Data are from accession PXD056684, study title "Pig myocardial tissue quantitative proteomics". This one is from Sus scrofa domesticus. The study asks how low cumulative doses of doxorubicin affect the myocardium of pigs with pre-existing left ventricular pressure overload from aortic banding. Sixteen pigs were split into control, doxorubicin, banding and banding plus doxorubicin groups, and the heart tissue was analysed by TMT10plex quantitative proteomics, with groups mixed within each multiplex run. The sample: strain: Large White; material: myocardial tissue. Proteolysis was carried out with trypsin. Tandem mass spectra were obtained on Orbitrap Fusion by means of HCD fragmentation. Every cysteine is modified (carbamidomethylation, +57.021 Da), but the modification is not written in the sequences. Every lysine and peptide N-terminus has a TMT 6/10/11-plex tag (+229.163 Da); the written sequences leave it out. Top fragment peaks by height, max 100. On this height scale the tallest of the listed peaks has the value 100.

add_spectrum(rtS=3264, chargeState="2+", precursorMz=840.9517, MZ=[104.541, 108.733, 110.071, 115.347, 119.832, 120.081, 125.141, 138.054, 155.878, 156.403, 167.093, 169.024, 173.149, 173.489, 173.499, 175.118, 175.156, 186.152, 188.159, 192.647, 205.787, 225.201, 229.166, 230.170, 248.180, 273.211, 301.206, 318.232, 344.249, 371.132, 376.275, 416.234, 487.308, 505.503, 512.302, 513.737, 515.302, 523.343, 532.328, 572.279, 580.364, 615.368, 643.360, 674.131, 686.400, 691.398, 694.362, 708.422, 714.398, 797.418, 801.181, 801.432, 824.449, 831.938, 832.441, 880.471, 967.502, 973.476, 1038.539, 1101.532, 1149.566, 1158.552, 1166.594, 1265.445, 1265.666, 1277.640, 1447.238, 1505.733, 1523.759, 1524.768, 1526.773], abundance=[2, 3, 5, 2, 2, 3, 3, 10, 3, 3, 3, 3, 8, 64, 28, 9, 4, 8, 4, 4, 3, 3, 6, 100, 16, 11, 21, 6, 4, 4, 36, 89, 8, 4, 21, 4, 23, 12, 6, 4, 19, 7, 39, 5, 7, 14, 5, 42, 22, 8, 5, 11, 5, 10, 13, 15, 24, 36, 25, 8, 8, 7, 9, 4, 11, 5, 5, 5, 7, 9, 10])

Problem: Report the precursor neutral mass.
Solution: Mass (neutral) 1679.889 Da, computed as (m/z − 1.00728) × 2.

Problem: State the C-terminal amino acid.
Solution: Residue: lysine (K).

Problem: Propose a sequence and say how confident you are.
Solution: ADVQASGDQGFK - 0.99

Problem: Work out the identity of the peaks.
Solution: 376.275 y1 +K, 523.343 y2 +F, 580.364 y3 +G, 708.422 y4 +Q, 880.471 y6 +GD, 967.502 y7 +S, 1038.539 y8 +A, 1166.594 y9 +Q, 1265.666 y10 +V, 301.206 b1 +A, 416.234 b2 +D, 515.302 b3 +V, 643.360 b4 +Q, 714.398 b5 +A, 801.432 b6 +S, 973.476 b8 +GD, 1101.532 b9 +Q, 1158.552 b10 +G, 691.398 y4-NH3, 1149.566 y9-NH3, 273.211 a1, 487.308 a3, 615.368 a4, 686.400 a5, 831.938 precursor-H2O^2, 832.441 precursor-NH3^2, 120.081 imm(F), 230.170 cleaved tag